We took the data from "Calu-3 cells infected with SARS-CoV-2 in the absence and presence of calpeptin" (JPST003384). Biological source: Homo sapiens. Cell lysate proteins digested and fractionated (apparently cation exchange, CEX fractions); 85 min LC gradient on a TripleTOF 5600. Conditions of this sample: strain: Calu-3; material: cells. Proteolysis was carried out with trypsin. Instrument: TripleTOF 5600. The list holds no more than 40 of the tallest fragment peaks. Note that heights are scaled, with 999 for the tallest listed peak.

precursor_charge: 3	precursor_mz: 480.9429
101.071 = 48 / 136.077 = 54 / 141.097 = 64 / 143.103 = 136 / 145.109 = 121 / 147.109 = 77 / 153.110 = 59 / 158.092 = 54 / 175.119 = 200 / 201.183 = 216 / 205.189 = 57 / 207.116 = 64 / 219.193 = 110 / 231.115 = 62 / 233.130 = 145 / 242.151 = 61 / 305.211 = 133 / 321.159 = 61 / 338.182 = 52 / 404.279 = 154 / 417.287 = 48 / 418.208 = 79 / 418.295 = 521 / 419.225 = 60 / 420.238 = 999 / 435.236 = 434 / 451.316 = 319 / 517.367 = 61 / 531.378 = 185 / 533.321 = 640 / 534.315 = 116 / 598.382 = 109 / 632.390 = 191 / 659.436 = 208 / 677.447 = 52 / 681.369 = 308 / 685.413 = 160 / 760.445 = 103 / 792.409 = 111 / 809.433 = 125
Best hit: [iTRAQ8plex]-DIVQFVPYR 0.99
Mods: an iTRAQ 8-plex tag on the N-terminus
Elemental formula: C61[13C]7H105N16[15N]O17
Theoretical neutral mass: 1439.8080 Da
Error: -0.8 ppm
Explained intensity: 53%
Backbone bonds with an ion: 7 of 8
From protein: Copine-1 (CPNE1, Q99829)
Location: 479-487
Taxon: Homo sapiens
Measured neutral mass: 1439.807 Da
Residues whose order the peaks leave open: F5-V6
Explained peaks: 101.071 -> Q immonium; 136.077 -> Y immonium; 158.092 -> y1-17; 175.119 -> y1; 305.211 -> tag ion; 321.159 -> y2-17; 338.182 -> y2; 418.208 -> y3-17; 420.238 -> b1; 435.236 -> y3; 533.321 -> b2; 632.390 -> b3; 681.369 -> y5; 760.445 -> b4; 792.409 -> y6-17; 809.433 -> y6